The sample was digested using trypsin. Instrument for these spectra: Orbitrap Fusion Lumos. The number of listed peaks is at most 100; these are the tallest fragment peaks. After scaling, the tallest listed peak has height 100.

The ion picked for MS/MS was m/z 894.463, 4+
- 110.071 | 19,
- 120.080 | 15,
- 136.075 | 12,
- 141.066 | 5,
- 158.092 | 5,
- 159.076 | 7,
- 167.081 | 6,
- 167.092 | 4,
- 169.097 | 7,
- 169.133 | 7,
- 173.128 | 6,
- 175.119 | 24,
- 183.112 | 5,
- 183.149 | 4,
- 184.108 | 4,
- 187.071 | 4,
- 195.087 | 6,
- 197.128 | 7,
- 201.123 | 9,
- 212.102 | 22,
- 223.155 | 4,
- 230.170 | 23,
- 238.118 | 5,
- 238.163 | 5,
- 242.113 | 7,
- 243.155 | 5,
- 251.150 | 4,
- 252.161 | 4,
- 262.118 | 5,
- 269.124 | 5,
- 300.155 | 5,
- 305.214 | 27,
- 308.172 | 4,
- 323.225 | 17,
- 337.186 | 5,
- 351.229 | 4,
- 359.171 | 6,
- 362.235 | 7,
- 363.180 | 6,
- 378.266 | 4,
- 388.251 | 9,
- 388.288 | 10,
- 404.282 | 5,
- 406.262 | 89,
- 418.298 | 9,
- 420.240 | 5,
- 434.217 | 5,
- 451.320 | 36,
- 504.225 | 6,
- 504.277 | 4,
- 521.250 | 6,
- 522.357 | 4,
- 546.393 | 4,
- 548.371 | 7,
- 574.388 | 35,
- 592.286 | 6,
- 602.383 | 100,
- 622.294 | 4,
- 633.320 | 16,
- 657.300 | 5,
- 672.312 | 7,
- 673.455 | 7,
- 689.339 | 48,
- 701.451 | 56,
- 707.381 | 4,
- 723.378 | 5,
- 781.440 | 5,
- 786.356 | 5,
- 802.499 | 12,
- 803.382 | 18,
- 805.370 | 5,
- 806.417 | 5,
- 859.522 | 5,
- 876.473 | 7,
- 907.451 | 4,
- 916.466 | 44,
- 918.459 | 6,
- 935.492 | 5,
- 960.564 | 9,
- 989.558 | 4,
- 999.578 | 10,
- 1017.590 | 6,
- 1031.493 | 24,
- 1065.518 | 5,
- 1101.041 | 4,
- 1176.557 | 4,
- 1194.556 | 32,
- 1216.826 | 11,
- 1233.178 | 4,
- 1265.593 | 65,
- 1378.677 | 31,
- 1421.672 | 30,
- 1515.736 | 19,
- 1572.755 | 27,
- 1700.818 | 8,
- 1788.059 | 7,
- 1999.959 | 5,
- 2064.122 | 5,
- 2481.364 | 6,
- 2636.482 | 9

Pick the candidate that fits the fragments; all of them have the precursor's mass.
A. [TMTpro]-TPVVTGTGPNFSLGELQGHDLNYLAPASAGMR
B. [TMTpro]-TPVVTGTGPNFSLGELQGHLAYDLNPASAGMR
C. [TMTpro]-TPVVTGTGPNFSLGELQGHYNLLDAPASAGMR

Choice B, [TMTpro]-TPVVTGTGPNFSLGELQGHLAYDLNPASAGMR.

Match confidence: 99%
Assignments: 110.071: Imm-H; 120.080: Imm-F; 136.075: Imm-Y; 141.066: internal-TG-H2O; 158.092: y(1)-NH3; 159.076: internal-TG; 167.092: internal-GH-CO; 169.097: internal-PA; 169.133: internal-PV-CO; 173.128: internal-VT-CO; 175.119: y(1); 183.112: internal-VT-H2O; 184.108: internal-PN-CO; 187.071: internal-GE; 195.087: internal-GH; 197.128: internal-PV; 201.123: internal-VT; 212.102: internal-PN; 223.155: internal-HL-CO; 251.150: internal-HL; 262.118: internal-NF; 269.124: internal-GPN; 300.155: internal-LGE; 305.214: intact tag; 308.172: internal-GHL; 359.171: internal-PNF; 363.180: y(3); 378.266: a(1); 406.262: b(1); 434.217: y(4); 504.225: y(5)-NH3; 521.250: y(5); 574.388: a(3); 592.286: y(6); 602.383: b(3); 672.312: y(7)-NH3; 673.455: a(4); 689.339: y(7); 701.451: b(4); 786.356: y(8)-NH3; 802.499: b(5); 803.382: y(8); 859.522: b(6); 907.451: y(17)++; 916.466: y(9); 960.564: b(7); 999.578: b(8)-H2O; 1017.590: b(8); 1031.493: y(10); 1194.556: y(11); 1265.593: y(12); 1378.677: y(13); 1515.736: y(14); 1572.755: y(15); 1700.818: y(16); 1999.959: y(19)